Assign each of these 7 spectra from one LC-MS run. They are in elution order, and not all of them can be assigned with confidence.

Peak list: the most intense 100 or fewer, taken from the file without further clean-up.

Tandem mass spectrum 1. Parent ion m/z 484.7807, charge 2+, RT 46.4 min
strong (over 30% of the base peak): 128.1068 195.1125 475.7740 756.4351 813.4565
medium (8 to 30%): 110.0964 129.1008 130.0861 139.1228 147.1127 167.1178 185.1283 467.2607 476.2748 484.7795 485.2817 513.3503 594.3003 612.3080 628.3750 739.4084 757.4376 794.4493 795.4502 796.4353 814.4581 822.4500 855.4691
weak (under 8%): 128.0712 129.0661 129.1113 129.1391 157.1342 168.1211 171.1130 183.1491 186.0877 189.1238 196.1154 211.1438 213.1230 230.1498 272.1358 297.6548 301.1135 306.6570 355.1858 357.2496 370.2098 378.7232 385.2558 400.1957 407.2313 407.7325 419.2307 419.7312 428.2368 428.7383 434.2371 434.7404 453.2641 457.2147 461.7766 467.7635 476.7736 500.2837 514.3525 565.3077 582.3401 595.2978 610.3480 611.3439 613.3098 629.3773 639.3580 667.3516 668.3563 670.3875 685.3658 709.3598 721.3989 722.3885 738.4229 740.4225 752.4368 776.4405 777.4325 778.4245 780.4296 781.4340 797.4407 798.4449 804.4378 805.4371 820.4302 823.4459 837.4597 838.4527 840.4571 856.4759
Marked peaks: 147.1127 -> y1 | 357.2496 -> y3 | 513.3503 -> y4 | 628.3750 -> y5 | 756.4351 -> y6 | 378.7232 -> y6²⁺ | 813.4565 -> y7 | 407.2313 -> y7²⁺ | 213.1230 -> b2 | 612.3080 -> b5 | 306.6570 -> b5²⁺ | 709.3598 -> b6 | 355.1858 -> b6²⁺ | 822.4500 -> b7 | 129.1008 -> y1-H2O | 130.0861 -> y1-NH3 | 611.3439 -> y5-NH3 | 738.4229 -> y6-H2O | 739.4084 -> y6-NH3 | 370.2098 -> y6-NH3²⁺ | 796.4353 -> y7-NH3 | 195.1125 -> b2-H2O | 594.3003 -> b5-H2O | 297.6548 -> b5-H2O²⁺ | 804.4378 -> b7-H2O | 128.1068 -> a1 | 185.1283 -> a2 | 794.4493 -> a7 | 475.7740 -> p-H2O²⁺ | 484.7795 -> p²⁺ | 183.1491 -> PI-CO internal | 186.0877 -> GQ internal | 211.1438 -> PI internal | 272.1358 -> DR internal | 301.1135 -> GQD internal | 400.1957 -> QDR internal | 457.2147 -> GQDR internal | 129.1113 -> a1 13C | 196.1154 -> b2-H2O 13C | 407.7325 -> y7²⁺ 13C | 476.2748 -> p-H2O²⁺ 13C | 476.7736 -> p-H2O²⁺ 13C2 | 485.2817 -> p²⁺ 13C | 514.3525 -> y4 13C | 613.3098 -> b5 13C | 629.3773 -> y5 13C | 757.4376 -> y6 13C | 795.4502 -> a7 13C | 797.4407 -> y7-NH3 13C | 798.4449 -> y7-NH3 13C2 | 805.4371 -> b7-H2O 13C | 814.4581 -> y7 13C | 823.4459 -> b7 13C
Candidates, best first:
* (ac)-LGQDRPIK (prob. 0.75)

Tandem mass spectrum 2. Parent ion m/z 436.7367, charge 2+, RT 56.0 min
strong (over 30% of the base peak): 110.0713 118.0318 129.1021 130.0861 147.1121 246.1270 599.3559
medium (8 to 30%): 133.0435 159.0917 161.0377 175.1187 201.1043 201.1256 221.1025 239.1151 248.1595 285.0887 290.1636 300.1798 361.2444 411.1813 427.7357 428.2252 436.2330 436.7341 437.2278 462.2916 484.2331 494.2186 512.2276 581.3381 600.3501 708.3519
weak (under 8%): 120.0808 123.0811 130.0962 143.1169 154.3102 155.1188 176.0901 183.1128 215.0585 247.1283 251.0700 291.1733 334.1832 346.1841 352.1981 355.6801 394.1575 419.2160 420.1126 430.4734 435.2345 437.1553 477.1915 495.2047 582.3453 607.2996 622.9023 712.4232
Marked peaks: 147.1121 -> y1 | 248.1595 -> y2 | 361.2444 -> y3 | 462.2916 -> y4 | 599.3559 -> y5 | 300.1798 -> y5²⁺ | 712.4232 -> y6 | 411.1813 -> b3 | 512.2276 -> b4 | 129.1021 -> y1-H2O | 130.0861 -> y1-NH3 | 581.3381 -> y5-H2O | 291.1733 -> y5-H2O²⁺ | 494.2186 -> b4-H2O | 607.2996 -> b5-H2O | 708.3519 -> b6-H2O | 133.0435 -> a1 | 246.1270 -> a2 | 484.2331 -> a4 | 427.7357 -> p-H2O²⁺ | 428.2252 -> p-NH3²⁺ | 436.7341 -> p²⁺ | 221.1025 -> HT-H2O internal | 239.1151 -> HT internal | 352.1981 -> IHT internal | 110.0713 -> H immonium | 247.1283 -> a2 13C | 582.3453 -> y5-H2O 13C
Candidates, best first:
* C(cam)IHTLTK (prob. 0.99)

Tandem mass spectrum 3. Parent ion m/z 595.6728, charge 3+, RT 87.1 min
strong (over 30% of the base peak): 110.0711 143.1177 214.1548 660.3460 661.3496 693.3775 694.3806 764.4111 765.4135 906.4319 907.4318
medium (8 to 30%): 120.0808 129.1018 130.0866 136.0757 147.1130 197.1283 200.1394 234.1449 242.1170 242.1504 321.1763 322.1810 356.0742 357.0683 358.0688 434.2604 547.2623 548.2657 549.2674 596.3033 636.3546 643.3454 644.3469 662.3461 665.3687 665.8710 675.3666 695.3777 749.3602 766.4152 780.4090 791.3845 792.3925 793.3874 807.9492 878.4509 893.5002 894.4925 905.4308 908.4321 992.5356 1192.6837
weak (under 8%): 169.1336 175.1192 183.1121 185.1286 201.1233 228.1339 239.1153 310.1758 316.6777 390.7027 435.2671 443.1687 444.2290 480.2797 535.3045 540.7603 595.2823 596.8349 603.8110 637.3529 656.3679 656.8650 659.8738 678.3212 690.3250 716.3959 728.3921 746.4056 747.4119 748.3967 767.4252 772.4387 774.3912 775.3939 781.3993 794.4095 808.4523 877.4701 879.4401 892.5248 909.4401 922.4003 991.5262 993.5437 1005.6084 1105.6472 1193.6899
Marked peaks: 147.1130 -> y1 | 310.1758 -> y2 | 480.2797 -> y4 | 643.3454 -> y5 | 780.4090 -> y6 | 390.7027 -> y6²⁺ | 893.5002 -> y7 | 1105.6472 -> y9 | 1192.6837 -> y10 | 665.3687 -> y11²⁺ | 772.4387 -> y13²⁺ | 807.9492 -> y14²⁺ | 242.1504 -> b2 | 892.5248 -> b8 | 1005.6084 -> b9 | 129.1018 -> y1-H2O | 130.0866 -> y1-NH3 | 656.3679 -> y11-H2O²⁺ | 143.1177 -> a1 | 214.1548 -> a2 | 110.0711 -> H immonium | 136.0757 -> Y immonium | 644.3469 -> y5 13C | 656.8650 -> y11-H2O²⁺ 13C | 665.8710 -> y11²⁺ 13C | 808.4523 -> y14²⁺ 13C | 1193.6899 -> y10 13C
Candidates, best first:
* (cam)-LALTHSLVLHYGLYK (prob. 0.85)

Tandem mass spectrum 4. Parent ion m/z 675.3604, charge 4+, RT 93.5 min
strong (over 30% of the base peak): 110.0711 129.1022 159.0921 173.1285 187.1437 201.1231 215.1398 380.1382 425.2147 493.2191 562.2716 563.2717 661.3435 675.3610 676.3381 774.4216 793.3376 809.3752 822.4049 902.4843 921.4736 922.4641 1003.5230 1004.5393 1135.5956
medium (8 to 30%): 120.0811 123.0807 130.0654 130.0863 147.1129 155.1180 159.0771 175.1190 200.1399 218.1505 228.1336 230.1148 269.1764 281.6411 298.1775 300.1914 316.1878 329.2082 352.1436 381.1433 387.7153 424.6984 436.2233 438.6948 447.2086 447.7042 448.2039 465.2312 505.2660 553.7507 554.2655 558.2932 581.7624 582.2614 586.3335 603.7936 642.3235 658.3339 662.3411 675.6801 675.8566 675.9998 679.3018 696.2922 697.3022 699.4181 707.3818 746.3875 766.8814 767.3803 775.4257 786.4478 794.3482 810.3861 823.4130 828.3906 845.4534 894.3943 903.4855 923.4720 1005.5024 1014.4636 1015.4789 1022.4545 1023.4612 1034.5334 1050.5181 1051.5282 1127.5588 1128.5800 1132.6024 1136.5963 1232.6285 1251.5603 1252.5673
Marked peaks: 147.1129 -> y1 | 218.1505 -> y2 | 505.2660 -> y5 | 642.3235 -> y6 | 828.3906 -> y8 | 1014.4636 -> y9 | 1127.5588 -> y10 | 921.4736 -> y17²⁺ | 155.1180 -> b1 | 586.3335 -> b5 | 699.4181 -> b6 | 786.4478 -> b7 | 129.1022 -> y1-H2O | 130.0863 -> y1-NH3 | 200.1399 -> y2-H2O | 201.1231 -> y2-NH3 | 1232.6285 -> b23-NH3²⁺ | 675.3610 -> p⁴⁺ | 228.1336 -> AGV internal | 298.1775 -> TTI-H2O internal | 316.1878 -> TTI internal | 110.0711 -> H immonium | 120.0811 -> F immonium | 159.0921 -> W immonium
Candidates, best first:
* (+26)-KGNFILSAGVDKTTIIWDAHTGEAK (prob. 0.80)

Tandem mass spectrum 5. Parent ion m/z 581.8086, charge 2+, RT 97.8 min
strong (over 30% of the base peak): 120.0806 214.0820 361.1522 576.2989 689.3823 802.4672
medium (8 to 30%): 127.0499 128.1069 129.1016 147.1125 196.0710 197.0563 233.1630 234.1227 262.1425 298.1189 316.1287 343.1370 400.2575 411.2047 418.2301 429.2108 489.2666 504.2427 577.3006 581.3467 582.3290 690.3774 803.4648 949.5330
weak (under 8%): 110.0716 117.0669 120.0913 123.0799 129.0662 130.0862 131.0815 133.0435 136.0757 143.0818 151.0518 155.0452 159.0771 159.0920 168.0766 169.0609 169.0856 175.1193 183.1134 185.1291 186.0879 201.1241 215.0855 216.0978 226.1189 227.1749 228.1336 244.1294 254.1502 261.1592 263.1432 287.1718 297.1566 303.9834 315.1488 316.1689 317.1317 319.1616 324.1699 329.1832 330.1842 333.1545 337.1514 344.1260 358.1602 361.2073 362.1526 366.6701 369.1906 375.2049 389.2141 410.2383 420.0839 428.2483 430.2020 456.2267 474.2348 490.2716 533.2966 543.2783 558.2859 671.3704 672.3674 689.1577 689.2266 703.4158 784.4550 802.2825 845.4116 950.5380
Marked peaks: 147.1125 -> y1 | 262.1425 -> y2 | 361.2073 -> y3 | 418.2301 -> y4 | 489.2666 -> y5 | 576.2989 -> y6 | 689.3823 -> y7 | 802.4672 -> y8 | 949.5330 -> y9 | 214.0820 -> b2 | 361.1522 -> b3 | 474.2348 -> b4 | 129.1016 -> y1-H2O | 130.0862 -> y1-NH3 | 244.1294 -> y2-H2O | 558.2859 -> y6-H2O | 671.3704 -> y7-H2O | 784.4550 -> y8-H2O | 196.0710 -> b2-H2O | 197.0563 -> b2-NH3 | 343.1370 -> b3-H2O | 344.1260 -> b3-NH3 | 456.2267 -> b4-H2O | 186.0879 -> a2 | 333.1545 -> a3 | 129.0662 -> AG internal | 131.0815 -> SA-CO internal | 159.0771 -> SA internal | 183.1134 -> LS-H2O internal | 201.1241 -> LS internal | 216.0978 -> SAG internal | 227.1749 -> IL internal | 228.1336 -> AGV internal | 233.1630 -> FI-CO internal | 261.1592 -> FI internal | 329.1832 -> LSAG internal | 375.2049 -> NFI internal | 120.0806 -> F immonium | 215.0855 -> b2 13C | 263.1432 -> y2 13C | 330.1842 -> LSAG internal 13C | 362.1526 -> b3 13C | 490.2716 -> y5 13C | 577.3006 -> y6 13C | 672.3674 -> y7-H2O 13C | 803.4648 -> y8 13C | 950.5380 -> y9 13C
Candidates, best first:
* (ac)-GNFILSAGVDK (prob. 0.60)

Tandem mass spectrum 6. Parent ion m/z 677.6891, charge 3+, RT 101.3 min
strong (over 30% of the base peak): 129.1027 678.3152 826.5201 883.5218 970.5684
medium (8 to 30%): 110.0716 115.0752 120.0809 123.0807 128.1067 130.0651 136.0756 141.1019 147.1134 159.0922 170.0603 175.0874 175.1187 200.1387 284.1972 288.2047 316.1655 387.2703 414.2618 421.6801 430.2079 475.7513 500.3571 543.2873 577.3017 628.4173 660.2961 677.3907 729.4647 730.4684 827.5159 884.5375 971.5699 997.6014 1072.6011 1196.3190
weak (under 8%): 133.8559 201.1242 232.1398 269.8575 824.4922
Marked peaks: 175.1187 -> y1 | 288.2047 -> y2 | 387.2703 -> y3 | 500.3571 -> y4 | 628.4173 -> y5 | 729.4647 -> y6 | 826.5201 -> y7 | 883.5218 -> y8 | 970.5684 -> y9 | 316.1655 -> b2 | 430.2079 -> b3 | 543.2873 -> b4 | 201.1242 -> LS internal | 159.0922 -> W immonium | 730.4684 -> y6 13C | 827.5159 -> y7 13C | 971.5699 -> y9 13C
Candidates, best first:
* IW(ox)NLSENSTSGPTQLVLR (prob. 0.75)

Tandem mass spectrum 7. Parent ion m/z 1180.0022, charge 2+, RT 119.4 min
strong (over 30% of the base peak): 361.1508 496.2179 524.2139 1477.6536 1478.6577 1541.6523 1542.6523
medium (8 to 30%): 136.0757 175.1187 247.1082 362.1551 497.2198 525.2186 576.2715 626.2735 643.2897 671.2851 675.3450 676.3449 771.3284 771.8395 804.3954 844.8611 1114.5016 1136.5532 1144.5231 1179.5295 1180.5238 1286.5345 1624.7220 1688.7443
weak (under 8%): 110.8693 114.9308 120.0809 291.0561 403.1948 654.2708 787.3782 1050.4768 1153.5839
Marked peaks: 175.1187 -> y1 | 576.2715 -> y6 | 675.3450 -> y7 | 804.3954 -> y8 | 1114.5016 -> y10 | 1286.5345 -> y12 | 1541.6523 -> y15 | 771.3284 -> y15²⁺ | 1688.7443 -> y16 | 844.8611 -> y16²⁺ | 247.1082 -> b2 | 361.1508 -> b3 | 524.2139 -> b4 | 671.2851 -> b5 | 1477.6536 -> y15-CH4SO | 1624.7220 -> y16-CH4SO | 496.2179 -> a4 | 643.2897 -> a5 | 403.1948 -> FPGT internal | 120.0809 -> F immonium | 136.0757 -> Y immonium | 362.1551 -> b3 13C | 497.2198 -> a4 13C | 525.2186 -> b4 13C | 1478.6577 -> y15-CH4SO 13C | 1542.6523 -> y15 13C
Candidates, best first:
* (+26)-YGNYFFPGTGDM(ox)YEVGAESGR (prob. 0.90)

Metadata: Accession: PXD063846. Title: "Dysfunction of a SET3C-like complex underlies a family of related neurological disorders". The specimen is from Mus musculus. Recorded for this sample: strain: Flp-In T-REx 293; material: cells; genotype: TBLR1 knockout; treatment: bait: wild-type TBLR1-mCherry. The protease here was trypsin. Fragmentation used: HCD.